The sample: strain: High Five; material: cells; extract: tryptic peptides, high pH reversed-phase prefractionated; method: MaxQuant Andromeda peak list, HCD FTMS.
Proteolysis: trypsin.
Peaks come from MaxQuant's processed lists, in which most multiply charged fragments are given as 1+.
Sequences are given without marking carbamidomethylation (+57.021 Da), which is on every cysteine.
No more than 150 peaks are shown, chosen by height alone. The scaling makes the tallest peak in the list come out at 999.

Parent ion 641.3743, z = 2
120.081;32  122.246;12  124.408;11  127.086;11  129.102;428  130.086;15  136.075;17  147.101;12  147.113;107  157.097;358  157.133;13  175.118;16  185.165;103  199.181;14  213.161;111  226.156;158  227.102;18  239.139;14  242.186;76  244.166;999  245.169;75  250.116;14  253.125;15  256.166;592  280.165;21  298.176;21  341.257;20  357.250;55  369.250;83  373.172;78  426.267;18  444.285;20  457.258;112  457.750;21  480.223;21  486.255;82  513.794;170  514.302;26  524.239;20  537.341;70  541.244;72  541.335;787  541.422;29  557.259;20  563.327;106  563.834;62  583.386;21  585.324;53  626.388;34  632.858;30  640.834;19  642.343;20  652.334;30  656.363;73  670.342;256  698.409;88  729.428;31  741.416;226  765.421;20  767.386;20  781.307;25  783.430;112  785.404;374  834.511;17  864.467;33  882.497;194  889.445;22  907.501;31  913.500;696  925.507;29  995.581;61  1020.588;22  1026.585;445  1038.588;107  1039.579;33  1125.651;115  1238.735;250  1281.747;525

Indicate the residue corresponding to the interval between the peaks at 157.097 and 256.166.
The residue mass of valine (V) is 99.068, which matches the gap of 99.069.

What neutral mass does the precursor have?
1280.734 Da, calculated as (m/z − 1.00728) × 2.

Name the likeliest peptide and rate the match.
[Carbamyl]-IVIKEDPSLPK [probable, 85%]

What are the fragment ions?
* 129.102 = a1
* 130.086 = y1-17
* 147.113 = y1
* 157.097 = b1
* 185.165 = int VI-28
* 213.161 = int VI
* 226.156 = y2-18
* 242.186 = int IK
* 244.166 = y2
* 245.169 = y2 iso1
* 256.166 = b2
* 280.165 = int PSL-18
* 298.176 = int PSL
* 341.257 = a3
* 357.250 = y3
* 369.250 = b3
* 373.172 = int KED
* 426.267 = y4-18
* 444.285 = y4
* 457.258 = y8(2+)
* 486.255 = int IKED
* 513.794 = y9(2+)
* 541.335 = y5
* 563.327 = y10(2+)
* 563.834 = y10(2+) iso1
* 626.388 = b5
* 632.858 = precursor-17(2+)
* 656.363 = y6
* 741.416 = b6
* 785.404 = y7
* 913.500 = y8
* 925.507 = b8
* 1026.585 = y9
* 1038.588 = b9
* 1125.651 = y10
* 1281.747 = precursor

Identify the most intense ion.
It is y2 at m/z 244.166: the last 2 residues (PK), charge 1+.

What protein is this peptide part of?
Asparagine--tRNA ligase, cytoplasmic (LOC118274672, A0A2H1VNU9, Spodoptera frugiperda), residues 104 to 114 (other genes whose proteins hold it: 1).

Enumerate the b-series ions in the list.
b1, b2, b3, b5, b6, b8 and b9.